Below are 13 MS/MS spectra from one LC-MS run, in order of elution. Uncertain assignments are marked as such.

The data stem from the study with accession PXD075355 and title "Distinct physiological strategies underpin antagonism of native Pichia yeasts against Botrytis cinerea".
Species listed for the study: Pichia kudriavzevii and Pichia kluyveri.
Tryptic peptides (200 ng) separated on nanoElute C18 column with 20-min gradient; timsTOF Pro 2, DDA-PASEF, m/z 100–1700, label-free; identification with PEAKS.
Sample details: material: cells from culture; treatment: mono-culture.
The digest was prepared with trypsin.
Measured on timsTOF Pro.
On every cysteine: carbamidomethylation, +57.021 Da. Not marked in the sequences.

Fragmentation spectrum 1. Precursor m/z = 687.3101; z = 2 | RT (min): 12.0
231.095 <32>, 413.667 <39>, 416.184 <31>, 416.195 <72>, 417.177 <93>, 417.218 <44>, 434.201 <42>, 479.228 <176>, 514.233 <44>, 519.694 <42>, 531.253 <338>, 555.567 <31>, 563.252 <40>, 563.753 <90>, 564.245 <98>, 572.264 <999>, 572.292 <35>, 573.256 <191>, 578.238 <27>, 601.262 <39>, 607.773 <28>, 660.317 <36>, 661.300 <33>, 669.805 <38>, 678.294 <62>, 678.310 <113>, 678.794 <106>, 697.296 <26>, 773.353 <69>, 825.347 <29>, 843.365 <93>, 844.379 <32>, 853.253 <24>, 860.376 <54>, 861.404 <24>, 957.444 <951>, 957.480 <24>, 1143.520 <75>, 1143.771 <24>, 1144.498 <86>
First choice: TQ(+0.98)WPSNQPSDGR
Posterior probability: 0.98
Not ruled out: -
Modifications: deamidation on Q2; Bond coverage: 6 of 11
Marked peaks:
* 434.20 = y(4)
* 531.25 = y(5)
* 773.35 = y(7)
* 957.44 = y(9)
* 479.23 = y(9)^2
* 1143.52 = y(10)
* 572.26 = y(10)^2
* 231.10 = b(2)
* 417.18 = b(3)
* 514.23 = b(4)
* 601.26 = b(5)
* 843.37 = b(7)
* 416.18 = y(4)-H2O
* 563.25 = y(10)-H2O^2
* 563.75 = y(10)-NH3^2
* 697.30 = b(6)-H2O
* 825.35 = b(7)-H2O
* 678.31 = precursor-H2O^2
* 678.79 = precursor-NH3^2

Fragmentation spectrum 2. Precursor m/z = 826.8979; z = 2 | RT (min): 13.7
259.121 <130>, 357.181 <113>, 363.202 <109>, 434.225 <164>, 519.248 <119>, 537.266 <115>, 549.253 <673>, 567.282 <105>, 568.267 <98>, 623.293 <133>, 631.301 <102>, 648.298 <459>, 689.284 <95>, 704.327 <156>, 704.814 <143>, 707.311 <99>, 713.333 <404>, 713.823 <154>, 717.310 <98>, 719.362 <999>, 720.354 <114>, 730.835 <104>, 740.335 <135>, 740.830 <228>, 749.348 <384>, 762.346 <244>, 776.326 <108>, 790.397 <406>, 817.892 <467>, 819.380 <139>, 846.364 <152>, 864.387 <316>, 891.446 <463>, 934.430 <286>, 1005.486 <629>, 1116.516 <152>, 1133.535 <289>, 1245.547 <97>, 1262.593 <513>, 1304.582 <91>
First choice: GVAYQ(+0.98)QNTAGLDTDAK
Posterior probability: 0.90
Not ruled out: GVAYQQ(+0.98)NTAGLDTDAK (confidence 0.05)
The site of the modification is ambiguous.
Modifications: deamidation on Q5; Bond coverage: 9 of 15
Marked peaks (top candidate):
* 434.23 = y(4)
* 549.25 = y(5)
* 719.36 = y(7)
* 790.40 = y(8)
* 891.45 = y(9)
* 1005.49 = y(10)
* 1133.54 = y(11)
* 567.28 = y(11)^2
* 1262.59 = y(12)
* 713.33 = y(13)^2
* 648.30 = b(6)
* 762.35 = b(7)
* 934.43 = b(9)
* 1116.52 = y(11)-NH3
* 1245.55 = y(12)-NH3
* 623.29 = y(12)-NH3^2
* 704.33 = y(13)-H2O^2
* 704.81 = y(13)-NH3^2
* 740.34 = y(14)-NH3^2
* 846.36 = b(8)-NH3
* 817.89 = precursor-H2O^2
* 357.18 = internal AGLD
* 740.83 = y(14)-NH3^2 13C

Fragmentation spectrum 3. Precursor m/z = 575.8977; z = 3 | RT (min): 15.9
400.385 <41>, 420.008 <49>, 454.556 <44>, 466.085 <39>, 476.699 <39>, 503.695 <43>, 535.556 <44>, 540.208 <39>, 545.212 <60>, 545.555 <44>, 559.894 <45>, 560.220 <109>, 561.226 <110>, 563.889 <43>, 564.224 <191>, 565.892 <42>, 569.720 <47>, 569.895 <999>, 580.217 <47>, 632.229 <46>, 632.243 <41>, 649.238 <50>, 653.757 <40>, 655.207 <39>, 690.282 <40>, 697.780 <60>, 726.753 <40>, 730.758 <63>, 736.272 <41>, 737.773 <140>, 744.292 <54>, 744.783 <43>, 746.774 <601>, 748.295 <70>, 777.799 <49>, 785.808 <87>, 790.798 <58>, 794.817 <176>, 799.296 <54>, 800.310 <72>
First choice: unassigned

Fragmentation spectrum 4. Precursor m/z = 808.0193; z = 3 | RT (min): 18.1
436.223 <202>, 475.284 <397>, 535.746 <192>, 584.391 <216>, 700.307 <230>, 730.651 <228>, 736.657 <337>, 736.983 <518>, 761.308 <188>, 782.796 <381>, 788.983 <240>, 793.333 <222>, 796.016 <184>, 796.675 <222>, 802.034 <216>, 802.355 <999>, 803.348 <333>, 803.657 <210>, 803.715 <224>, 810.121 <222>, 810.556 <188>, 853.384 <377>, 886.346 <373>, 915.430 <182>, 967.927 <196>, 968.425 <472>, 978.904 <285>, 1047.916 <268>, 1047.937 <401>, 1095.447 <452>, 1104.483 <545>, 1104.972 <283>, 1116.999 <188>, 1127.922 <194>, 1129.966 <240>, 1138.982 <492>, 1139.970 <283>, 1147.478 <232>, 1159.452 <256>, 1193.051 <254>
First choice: DVLCTESGWPHAGDNNGVAVASK, carrying a calcium ion in place of two protons (+37.947 Da) at an undetermined site
Posterior probability: 0.40
Not ruled out: -
Marked peaks:
* 475.28 = y(5)
* 967.93 = y(19)^2
* 1047.94 = y(20)^2
* 1104.48 = y(21)^2
* 736.66 = y(21)^3
* 700.31 = b(6)-H2O
* 1129.97 = b(22)-NH3^2
* 802.36 = precursor-NH3^3

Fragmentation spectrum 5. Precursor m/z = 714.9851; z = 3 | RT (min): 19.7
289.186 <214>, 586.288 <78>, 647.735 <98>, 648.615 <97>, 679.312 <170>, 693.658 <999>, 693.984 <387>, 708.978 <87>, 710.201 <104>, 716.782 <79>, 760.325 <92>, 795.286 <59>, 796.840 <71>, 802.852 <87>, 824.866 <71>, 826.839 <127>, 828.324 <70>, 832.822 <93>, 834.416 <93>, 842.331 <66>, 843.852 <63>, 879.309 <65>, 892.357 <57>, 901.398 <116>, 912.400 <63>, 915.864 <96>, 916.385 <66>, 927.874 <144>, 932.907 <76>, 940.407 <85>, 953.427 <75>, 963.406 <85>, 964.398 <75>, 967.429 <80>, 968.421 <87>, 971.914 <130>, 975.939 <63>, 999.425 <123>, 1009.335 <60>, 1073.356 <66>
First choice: no confident match

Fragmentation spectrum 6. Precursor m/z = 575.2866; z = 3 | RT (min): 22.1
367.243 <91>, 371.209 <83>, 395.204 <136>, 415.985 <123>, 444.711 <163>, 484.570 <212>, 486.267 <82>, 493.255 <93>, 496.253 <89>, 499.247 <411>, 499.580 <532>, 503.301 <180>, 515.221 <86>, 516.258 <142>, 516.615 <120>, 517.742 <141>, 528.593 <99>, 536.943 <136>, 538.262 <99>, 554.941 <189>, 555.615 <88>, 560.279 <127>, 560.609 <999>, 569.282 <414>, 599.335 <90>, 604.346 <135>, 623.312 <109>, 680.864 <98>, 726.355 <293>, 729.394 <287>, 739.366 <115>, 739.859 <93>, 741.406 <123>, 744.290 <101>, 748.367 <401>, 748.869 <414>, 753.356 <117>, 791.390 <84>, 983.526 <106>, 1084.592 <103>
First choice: DIPYLTELHTNTIR plus a potassium ion in place of a proton (+37.956 Da), site not determined
Posterior probability: 0.90
Not ruled out: -
Marked peaks:
* 503.30 = y(4)
* 604.35 = y(5)
* 741.41 = y(6)
* 371.21 = y(6)^2
* 983.53 = y(8)
* 1084.59 = y(9)
* 599.34 = y(10)^2
* 680.86 = y(11)^2
* 729.39 = y(12)^2
* 486.27 = y(4)-NH3
* 569.28 = precursor-H2O^3

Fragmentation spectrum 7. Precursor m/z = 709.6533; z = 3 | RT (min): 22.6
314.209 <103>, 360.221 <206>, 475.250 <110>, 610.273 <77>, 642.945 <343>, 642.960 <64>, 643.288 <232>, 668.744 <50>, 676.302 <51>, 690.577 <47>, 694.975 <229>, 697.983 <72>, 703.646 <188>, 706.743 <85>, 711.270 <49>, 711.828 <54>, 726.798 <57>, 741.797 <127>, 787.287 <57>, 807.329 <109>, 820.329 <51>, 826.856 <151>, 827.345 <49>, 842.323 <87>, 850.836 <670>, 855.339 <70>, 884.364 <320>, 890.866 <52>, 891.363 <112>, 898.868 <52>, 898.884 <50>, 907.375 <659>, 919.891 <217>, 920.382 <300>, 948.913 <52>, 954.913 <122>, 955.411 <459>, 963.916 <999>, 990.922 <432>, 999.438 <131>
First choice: TVLLSMGGASGAYGFSDDAAAK with a calcium ion in place of two protons (+37.947 Da); the site is not settled
Posterior probability: 0.40
Not ruled out: -
Marked peaks:
* 360.22 = y(4)
* 475.25 = y(5)
* 741.80 = y(16)^2
* 807.33 = y(17)^2
* 850.84 = y(18)^2
* 907.38 = y(19)^2
* 963.92 = y(20)^2
* 642.95 = y(20)^3
* 314.21 = b(3)
* 842.32 = y(18)-NH3^2
* 898.87 = y(19)-NH3^2
* 954.91 = y(20)-H2O^2
* 955.41 = y(20)-NH3^2
* 703.65 = precursor-H2O^3

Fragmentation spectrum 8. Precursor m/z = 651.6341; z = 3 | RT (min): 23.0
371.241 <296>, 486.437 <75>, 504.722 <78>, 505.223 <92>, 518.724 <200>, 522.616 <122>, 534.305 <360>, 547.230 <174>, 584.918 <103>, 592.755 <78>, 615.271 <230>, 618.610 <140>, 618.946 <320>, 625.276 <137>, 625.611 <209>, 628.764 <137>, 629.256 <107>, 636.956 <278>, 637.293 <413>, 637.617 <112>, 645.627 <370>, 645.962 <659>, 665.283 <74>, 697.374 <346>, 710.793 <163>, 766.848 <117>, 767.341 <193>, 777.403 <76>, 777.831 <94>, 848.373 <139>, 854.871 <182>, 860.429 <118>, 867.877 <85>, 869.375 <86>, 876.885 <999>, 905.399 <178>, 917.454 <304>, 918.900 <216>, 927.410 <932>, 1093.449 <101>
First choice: VTGYAYLTEGYYYPVR with a potassium ion in place of a proton (+37.956 Da); the site is not settled
Posterior probability: 0.90
Not ruled out: -
Marked peaks:
* 371.24 = y(3)
* 534.31 = y(4)
* 697.37 = y(5)
* 860.43 = y(6)
* 917.45 = y(7)
* 766.85 = y(12)^2
* 848.37 = y(13)^2
* 876.89 = y(14)^2
* 927.41 = y(15)^2
* 618.61 = y(15)^3
* 1093.45 = b(10)
* 867.88 = y(14)-H2O^2
* 918.90 = y(15)-NH3^2
* 637.29 = b(6)-H2O
* 645.63 = precursor-H2O^3
* 645.96 = precursor-NH3^3

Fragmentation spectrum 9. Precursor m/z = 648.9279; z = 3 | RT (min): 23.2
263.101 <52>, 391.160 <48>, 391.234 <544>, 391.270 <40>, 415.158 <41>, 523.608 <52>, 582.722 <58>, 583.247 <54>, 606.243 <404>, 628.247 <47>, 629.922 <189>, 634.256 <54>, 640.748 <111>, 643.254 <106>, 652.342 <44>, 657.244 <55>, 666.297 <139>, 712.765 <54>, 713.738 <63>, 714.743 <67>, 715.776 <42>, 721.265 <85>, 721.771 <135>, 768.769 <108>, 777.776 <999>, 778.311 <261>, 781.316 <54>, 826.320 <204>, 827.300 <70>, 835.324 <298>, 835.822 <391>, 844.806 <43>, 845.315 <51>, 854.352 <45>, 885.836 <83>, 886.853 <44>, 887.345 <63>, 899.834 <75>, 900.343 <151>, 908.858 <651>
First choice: GAFDLETTGYADCDPFK, carrying a calcium ion in place of two protons (+37.947 Da) at an undetermined site
Posterior probability: 0.40
Not ruled out: -
Marked peaks:
* 391.23 = y(3)
* 666.30 = y(5)
* 781.32 = y(6)
* 721.27 = y(12)^2
* 835.32 = y(14)^2
* 908.86 = y(15)^2
* 606.24 = y(15)^3
* 629.92 = y(16)^3
* 391.16 = b(4)
* 712.77 = y(12)-NH3^2
* 826.32 = y(14)-H2O^2
* 900.34 = y(15)-NH3^2
* 643.25 = precursor-NH3^3
* 721.77 = y(12)^2 13C
* 835.82 = y(14)^2 13C

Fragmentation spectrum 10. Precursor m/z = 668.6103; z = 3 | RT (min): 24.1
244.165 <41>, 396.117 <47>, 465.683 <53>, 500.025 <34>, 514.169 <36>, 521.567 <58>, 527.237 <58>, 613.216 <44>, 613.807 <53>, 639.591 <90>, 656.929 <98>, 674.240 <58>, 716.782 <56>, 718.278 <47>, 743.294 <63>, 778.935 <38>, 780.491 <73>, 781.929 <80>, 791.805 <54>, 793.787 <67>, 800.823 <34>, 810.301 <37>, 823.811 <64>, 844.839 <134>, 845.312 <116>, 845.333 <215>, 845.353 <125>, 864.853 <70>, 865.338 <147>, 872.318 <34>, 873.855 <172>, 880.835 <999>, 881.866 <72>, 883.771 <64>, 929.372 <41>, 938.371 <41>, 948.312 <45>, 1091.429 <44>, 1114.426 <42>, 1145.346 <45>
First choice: AWFNEIEYYNYNDPK with a calcium ion in place of two protons (+37.947 Da); the site is not settled
Posterior probability: 0.40
Not ruled out: -
Marked peaks:
* 244.17 = y(2)
* 674.24 = y(5)
* 1114.43 = y(8)
* 743.29 = y(11)^2
* 873.86 = y(13)^2
* 613.22 = y(9)-H2O^2
* 791.81 = y(12)-NH3^2
* 864.85 = y(13)-H2O^2
* 865.34 = y(13)-NH3^2

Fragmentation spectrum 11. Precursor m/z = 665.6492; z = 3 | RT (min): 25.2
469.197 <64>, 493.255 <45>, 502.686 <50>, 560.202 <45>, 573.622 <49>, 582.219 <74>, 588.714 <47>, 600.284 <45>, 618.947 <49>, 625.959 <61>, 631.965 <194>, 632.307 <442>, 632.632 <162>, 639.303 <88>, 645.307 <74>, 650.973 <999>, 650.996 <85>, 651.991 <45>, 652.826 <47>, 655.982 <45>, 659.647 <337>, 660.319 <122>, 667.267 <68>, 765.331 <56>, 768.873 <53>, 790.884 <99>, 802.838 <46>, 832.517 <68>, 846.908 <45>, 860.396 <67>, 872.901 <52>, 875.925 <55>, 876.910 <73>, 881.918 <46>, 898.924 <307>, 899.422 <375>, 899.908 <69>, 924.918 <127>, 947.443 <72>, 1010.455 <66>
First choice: TPSEIFYGDDGLTLTLSK with a calcium ion in place of two protons (+37.947 Da) (unlocalised)
Posterior probability: 0.40
Not ruled out: -
Marked peaks:
* 832.52 = y(8)
* 493.26 = y(9)^2
* 790.88 = y(14)^2
* 898.92 = y(16)^2
* 947.44 = y(17)^2
* 631.97 = y(17)^3
* 1010.46 = b(9)
* 846.91 = y(15)-NH3^2
* 659.65 = precursor-H2O^3
* 899.42 = y(16)^2 13C

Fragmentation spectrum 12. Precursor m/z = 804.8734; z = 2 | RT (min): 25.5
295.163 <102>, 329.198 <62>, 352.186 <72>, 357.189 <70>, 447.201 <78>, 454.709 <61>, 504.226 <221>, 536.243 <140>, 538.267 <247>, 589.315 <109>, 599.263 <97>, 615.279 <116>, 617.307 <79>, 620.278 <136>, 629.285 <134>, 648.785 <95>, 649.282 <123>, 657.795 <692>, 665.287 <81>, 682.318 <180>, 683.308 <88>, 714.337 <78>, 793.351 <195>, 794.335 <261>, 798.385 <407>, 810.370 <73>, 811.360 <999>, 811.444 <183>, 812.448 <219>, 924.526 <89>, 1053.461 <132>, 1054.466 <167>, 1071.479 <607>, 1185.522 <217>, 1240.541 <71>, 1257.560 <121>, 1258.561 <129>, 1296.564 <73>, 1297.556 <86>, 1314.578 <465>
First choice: QPGQN(+0.98)GVEPYWGIY
Posterior probability: 0.80
Not ruled out: QPGQ(+0.98)NGVEPYWGIY (confidence 0.10)
The site of the modification is ambiguous.
Marked peaks (top candidate):
* 295.16 = y(2)
* 352.19 = y(3)
* 538.27 = y(4)
* 798.39 = y(6)
* 682.32 = b(7)
* 811.36 = b(8)
* 1071.48 = b(10)
* 1257.56 = b(11)
* 1314.58 = b(12)
* 665.29 = b(7)-NH3
* 793.35 = b(8)-H2O
* 794.34 = b(8)-NH3
* 1053.46 = b(10)-H2O
* 1240.54 = b(11)-NH3
* 1296.56 = b(12)-H2O
* 1297.56 = b(12)-NH3
* 447.20 = internal PYW
* 504.23 = internal PYWG
* 617.31 = internal PYWGI
* 1054.47 = b(10)-H2O 13C
* 1258.56 = b(11) 13C

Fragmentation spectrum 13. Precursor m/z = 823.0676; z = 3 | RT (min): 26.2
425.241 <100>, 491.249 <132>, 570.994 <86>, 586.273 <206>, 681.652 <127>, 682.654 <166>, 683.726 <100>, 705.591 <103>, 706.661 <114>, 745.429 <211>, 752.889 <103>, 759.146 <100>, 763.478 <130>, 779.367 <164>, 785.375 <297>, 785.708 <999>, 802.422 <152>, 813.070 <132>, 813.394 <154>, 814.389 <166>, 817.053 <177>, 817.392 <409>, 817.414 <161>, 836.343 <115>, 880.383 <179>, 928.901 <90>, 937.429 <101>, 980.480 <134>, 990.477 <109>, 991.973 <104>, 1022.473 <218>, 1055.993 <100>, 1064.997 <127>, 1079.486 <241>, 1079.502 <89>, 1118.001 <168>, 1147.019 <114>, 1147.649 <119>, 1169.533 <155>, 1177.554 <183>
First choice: unknown